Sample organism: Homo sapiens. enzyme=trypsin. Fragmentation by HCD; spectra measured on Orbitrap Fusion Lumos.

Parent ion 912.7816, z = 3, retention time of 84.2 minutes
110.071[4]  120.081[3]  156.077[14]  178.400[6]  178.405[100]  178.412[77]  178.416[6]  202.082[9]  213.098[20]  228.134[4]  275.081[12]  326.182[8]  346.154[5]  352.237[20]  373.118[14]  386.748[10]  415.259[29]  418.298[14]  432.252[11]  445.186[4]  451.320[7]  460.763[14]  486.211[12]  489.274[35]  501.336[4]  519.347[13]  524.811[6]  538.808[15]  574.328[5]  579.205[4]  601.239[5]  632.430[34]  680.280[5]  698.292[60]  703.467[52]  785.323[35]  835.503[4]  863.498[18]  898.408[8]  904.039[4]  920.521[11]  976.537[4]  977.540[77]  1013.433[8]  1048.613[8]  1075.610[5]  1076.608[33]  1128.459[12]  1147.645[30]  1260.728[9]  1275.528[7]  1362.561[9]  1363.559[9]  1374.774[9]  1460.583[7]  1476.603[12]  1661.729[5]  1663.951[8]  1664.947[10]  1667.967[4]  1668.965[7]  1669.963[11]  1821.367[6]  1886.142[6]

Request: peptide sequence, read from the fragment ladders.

Precursor m/z 912.7816, charge 3+, neutral mass 2735.323 Da.

y ladder, starting at 19.018 for water plus a proton, read from the C-terminus:
y1 156.077: +137.059 = H
y2 213.098: +57.021 = G
y3 326.182: +113.084 = L/I
y4 486.211: +160.029 = C(+57.02)
y5 601.239: +115.028 = D
y6 698.292: +97.053 = P
y7 785.323: +87.031 = S
y8 898.408: +113.085 = L/I
y9 1013.433: +115.025 = D
y10 1128.459: +115.026 = D
y11 1275.528: +147.069 = F
y12 1362.561: +87.033 = S
y13 1476.603: +114.042 = N
Remainder from the last y ion to MH+: 1259.73 = a gap, left open

b ions: N-terminus first, starting mass one proton (1.007):
b1 418.298: +417.291 = L/I with the terminal +304.21
b2 519.347: +101.049 = T
b3 632.430: +113.083 = L/I
b4 703.467: +71.037 = A
b5 863.498: +160.031 = C(+57.02)
b6 920.521: +57.023 = G
b7 977.540: +57.019 = G
b8 1076.608: +99.068 = V
b9 1147.645: +71.037 = A
b10 1260.728: +113.083 = L/I
b11 1374.774: +114.046 = N

The peptide in the match is [TMTpro]-LTLAC[Carbamidomethyl]GGVALNSFDDLSPDC[Carbamidomethyl]LGH, at 2735.322 Da by calculation. The masses do not tell L from I, so that choice is not read from the ladders.

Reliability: very strong, 99%
What each peak is:
m/z 977.540: b7
m/z 698.292: y6
m/z 703.467: b4
m/z 785.323: y7
m/z 632.430: b3
m/z 1076.608: b8
m/z 1147.645: b9
m/z 213.098: y2
m/z 863.498: b5
m/z 373.118: PDC[Carbamidomethyl] internal
m/z 418.298: b1
m/z 156.077: y1
m/z 519.347: b2
m/z 1128.459: y10
m/z 275.081: C[Carbamidomethyl]GG internal
m/z 486.211: y4
m/z 1476.603: y13
m/z 920.521: b6
m/z 1363.559: y12 13C
m/z 1374.774: b11
m/z 1260.728: b10
m/z 1362.561: y12
m/z 202.082: NS internal
m/z 1048.613: a8
m/z 326.182: y3
m/z 1013.433: y9
m/z 898.408: y8
m/z 1275.528: y11
m/z 601.239: y5
m/z 680.280: y6-H2O
m/z 110.071: immonium H
m/z 835.503: a5
m/z 228.134: LN internal
m/z 501.336: b2-H2O
m/z 120.081: immonium F